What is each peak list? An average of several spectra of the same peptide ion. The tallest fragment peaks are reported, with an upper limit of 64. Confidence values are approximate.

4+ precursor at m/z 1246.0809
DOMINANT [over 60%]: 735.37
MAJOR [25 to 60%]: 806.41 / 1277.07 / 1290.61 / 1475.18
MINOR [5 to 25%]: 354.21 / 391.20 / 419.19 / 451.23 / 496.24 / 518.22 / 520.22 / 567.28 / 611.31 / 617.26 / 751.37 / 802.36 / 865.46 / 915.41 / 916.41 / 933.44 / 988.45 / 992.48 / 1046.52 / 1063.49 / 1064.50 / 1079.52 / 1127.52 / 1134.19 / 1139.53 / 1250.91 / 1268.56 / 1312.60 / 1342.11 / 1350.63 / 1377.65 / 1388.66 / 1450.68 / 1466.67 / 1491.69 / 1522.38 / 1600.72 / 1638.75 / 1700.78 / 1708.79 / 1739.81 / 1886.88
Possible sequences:
1. GFDVNTGELLWAFDPGAKDPNAIPSDEHTFTFNSPNSWAPAAYDAK, 90%
Modifications: none
Monoisotopic mass: 4980.2944 Da
Species: Escherichia coli
Peak labels: [(496.24, "y4"), (567.28, "y5"), (735.37, "y7"), (806.41, "y8"), (992.48, "y9"), (1079.52, "y10"), (1290.61, "y12"), (1377.65, "y13"), (1491.69, "y14"), (1638.75, "y15"), (1739.81, "y16"), (1886.88, "y17"), (1127.52, "y20++"), (1277.07, "y23++"), (1064.50, "y29+++"), (1708.79, "y32++"), (1139.53, "y32+++"), (1312.60, "y36+++"), (419.19, "b4"), (933.44, "b9"), (1046.52, "b10"), (1268.56, "y23-NH3++"), (617.26, "b6-NH3"), (915.41, "b9-H2O"), (916.41, "b9-NH3"), (391.20, "a4"), (354.21, "PGAK internal"), (518.22, "PAAYD internal"), (520.22, "WAFD internal")]

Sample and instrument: The origin of the sample is Escherichia coli. Precursor fragmentation: HCD.